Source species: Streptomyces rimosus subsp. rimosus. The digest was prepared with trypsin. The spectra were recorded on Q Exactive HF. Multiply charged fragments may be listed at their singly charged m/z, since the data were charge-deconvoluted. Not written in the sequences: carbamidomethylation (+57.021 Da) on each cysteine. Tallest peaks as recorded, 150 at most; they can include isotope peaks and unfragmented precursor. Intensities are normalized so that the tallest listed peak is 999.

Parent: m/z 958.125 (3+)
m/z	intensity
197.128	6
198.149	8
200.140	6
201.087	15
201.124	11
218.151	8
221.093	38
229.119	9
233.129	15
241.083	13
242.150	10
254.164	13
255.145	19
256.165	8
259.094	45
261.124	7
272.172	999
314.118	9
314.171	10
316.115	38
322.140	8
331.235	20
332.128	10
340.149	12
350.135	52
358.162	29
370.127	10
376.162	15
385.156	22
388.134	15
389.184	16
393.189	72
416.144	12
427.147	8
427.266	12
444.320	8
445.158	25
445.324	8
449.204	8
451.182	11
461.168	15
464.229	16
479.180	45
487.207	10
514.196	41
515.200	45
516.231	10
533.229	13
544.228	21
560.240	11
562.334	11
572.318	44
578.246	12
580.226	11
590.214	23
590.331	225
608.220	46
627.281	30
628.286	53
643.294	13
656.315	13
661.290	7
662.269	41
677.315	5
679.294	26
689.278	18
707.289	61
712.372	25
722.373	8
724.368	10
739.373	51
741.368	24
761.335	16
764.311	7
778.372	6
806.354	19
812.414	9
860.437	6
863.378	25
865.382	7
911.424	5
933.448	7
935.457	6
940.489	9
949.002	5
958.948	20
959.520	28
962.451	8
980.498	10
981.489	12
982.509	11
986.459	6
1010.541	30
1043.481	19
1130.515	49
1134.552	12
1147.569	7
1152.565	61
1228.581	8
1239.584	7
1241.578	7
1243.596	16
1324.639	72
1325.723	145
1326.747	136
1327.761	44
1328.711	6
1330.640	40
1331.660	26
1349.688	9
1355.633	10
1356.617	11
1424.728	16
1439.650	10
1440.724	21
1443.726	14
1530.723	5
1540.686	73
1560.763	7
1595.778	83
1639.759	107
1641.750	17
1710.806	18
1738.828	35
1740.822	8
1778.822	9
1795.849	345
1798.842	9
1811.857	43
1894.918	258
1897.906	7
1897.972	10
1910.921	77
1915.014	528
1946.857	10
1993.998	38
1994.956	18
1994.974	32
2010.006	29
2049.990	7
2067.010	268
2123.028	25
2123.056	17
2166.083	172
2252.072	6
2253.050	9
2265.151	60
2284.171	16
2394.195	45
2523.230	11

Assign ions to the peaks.
272.172: y2 +PR, 1010.541: y9, 712.372: y13(2+), 1595.778: y15 +GD, 1710.806: y16 +D, 1811.857: y17 +T, 1910.921: y18 +V, 2010.006: y19 +V, 2067.010: y20 +G, 2166.083: y21 +V, 2265.151: y22 +V, 2394.195: y23 +E, 2523.230: y24 +E, 221.093: b2 +YG, 350.135: b3 +E, 479.180: b4 +E, 608.220: b5 +E, 707.289: b6 +V, 806.354: b7 +V, 863.378: b8 +G, 962.451: b9 +V, 1243.596: b24(2+), 254.164: y2-H2O, 255.145: y2-NH3, 2049.990: y20-NH3, 332.128: b3-H2O, 461.168: b4-H2O, 590.214: b5-H2O, 689.278: b6-H2O, 322.140: a3, 451.182: a4, 580.226: a5, 679.294: a6, 201.087: int(EA), 201.124: int(VT), 229.119: int(EV), 241.083: int(EE-H2O), 242.150: int(QL), 256.165: int(VVG), 259.094: int(EE), 314.171: int(EAI), 316.115: int(GEE), 340.149: int(EEV-H2O), 358.162: int(EEV), 370.127: int(EEE-H2O), 388.134: int(EEE), 416.144: int(DGDQ), 445.158: int(GEEE), 487.207: int(EEEV)

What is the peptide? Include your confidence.
YGEEEVVGVVTDGDQLGDEAIGRPDPR, 0.99

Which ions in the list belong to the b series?
b2, b3, b4, b5, b6, b7, b8, b9 and b24.

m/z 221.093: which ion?
m/z 221.093 is labelled b2, which refers to the first 2 residues (YG), charge 1+.

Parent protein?
Major membrane protein I (mmpI1, A0ABY3YTM6), residues 163 to 189.

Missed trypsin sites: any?
Missed sites: 0.